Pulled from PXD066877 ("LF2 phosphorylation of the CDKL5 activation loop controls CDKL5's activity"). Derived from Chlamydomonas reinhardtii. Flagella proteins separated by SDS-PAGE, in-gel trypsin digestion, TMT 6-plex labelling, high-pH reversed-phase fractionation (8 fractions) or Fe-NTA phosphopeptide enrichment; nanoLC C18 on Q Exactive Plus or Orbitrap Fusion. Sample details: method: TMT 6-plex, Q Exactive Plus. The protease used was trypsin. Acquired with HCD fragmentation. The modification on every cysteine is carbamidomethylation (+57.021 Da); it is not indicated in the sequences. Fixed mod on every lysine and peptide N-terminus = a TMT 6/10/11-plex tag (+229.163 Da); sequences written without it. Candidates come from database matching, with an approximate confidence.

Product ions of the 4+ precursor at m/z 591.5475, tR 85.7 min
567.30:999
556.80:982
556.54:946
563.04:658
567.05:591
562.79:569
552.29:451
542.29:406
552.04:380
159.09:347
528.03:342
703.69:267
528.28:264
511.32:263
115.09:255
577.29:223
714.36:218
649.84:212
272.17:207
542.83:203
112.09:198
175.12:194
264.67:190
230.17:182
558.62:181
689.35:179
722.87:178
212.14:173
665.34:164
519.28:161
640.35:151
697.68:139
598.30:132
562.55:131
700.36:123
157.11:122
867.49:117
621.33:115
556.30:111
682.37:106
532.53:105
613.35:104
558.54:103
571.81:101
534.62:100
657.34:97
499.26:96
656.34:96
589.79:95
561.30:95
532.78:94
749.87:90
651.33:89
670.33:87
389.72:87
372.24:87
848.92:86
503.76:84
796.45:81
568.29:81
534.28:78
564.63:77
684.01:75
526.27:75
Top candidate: AARPTSAWGGGGERS[Phospho]GGARPR
Probability: 99%
Mods: phosphorylation on S15 | Chemical formula: C92[13C]4H157N35[15N]O32P | Calculated monoisotopic mass: 2362.1607 Da | Share of listed intensity explained: 32% | Bond coverage: 8 of 20 | Order not shown by the fragments: A1-A2, P4-G11, R14-S15, G16-R19
Fragment ions:
175.12	y1
272.17	y2
613.35	y6
372.24	b2
264.67	b3(2+)
621.33	b11(2+)
649.84	b12(2+)
714.36	b13(2+)
157.11	y1-H2O
682.37	y7-H3PO4
598.30	y13-H3PO4(2+)
511.32	b3-NH3
796.45	b6-NH3
867.49	b7-NH3
567.05	precursor-H3PO4(4+)
112.09	immonium R-NH3
159.09	immonium W
230.17	intact tag
567.30	precursor-H3PO4(4+) 13C